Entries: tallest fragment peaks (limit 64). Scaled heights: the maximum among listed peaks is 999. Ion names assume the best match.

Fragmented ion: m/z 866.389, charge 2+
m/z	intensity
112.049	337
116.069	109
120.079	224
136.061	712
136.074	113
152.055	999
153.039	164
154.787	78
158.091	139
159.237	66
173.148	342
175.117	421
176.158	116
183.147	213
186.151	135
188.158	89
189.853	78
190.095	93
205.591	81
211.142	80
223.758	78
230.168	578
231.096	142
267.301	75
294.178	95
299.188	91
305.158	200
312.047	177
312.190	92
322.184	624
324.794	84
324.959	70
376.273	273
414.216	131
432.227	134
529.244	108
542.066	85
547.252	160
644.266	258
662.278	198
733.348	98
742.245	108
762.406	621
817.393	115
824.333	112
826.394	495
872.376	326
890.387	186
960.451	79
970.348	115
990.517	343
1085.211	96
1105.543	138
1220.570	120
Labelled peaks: {"y_1+ +R": 175.117, "y_2+ +F": 322.184, "y_6+": 762.406, "y_8+ +VE": 990.517, "y_9+ +D": 1105.543, "y_10+ +D": 1220.570, "b_4+": 742.245, "b_6+ +VE": 970.348, "y_1-NH3+": 158.091, "y_2-NH3+": 305.158, "b_2-H3PO4+": 414.216, "b_3-H3PO4+": 529.244, "b_4-H3PO4+": 644.266, "b_6-H3PO4+": 872.376, "parent-H3PO4++": 817.393, "internal PIT-H2O": 294.178, "internal PIT": 312.190, "immonium F": 120.079, "cleaved tag": 230.168}
Putative IDs:
  (+229.16)-S(+79.97)DDDVEPITEFR, probability 0.99
Chemical formula: C68[13C]4H112N16[15N]O30P
Theoretical neutral mass: 1730.7603 Da
Share of listed intensity explained: 42%
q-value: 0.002
Protein: Methylosome subunit pICln (CLNS1A, P54105)
Organism: Homo sapiens
Peptide ends: one end was not made by the enzyme

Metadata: Source organism: Homo sapiens. For digestion, trypsin was used. Acquired on Q Exactive.